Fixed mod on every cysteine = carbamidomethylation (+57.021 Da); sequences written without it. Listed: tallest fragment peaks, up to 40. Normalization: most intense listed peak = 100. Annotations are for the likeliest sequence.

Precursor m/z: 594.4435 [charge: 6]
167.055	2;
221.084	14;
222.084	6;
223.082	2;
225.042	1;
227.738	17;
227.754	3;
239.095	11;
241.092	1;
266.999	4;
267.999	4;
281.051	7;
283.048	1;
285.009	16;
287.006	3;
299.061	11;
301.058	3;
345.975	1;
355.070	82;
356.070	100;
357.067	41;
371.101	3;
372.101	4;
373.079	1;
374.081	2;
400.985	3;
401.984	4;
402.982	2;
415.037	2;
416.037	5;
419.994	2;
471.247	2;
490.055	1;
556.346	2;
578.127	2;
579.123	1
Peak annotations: 556.35 is y6, 471.25 is y10++
Possible peptides: {"(ac)-AESSAATQSPSVSSSSSGAEPSTLGGGGGSPGACPALGAK": 0.60}
Neutral mass: 3560.617 Da

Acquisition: The peptides result from digestion with trypsin. How were the ions fragmented? By HCD.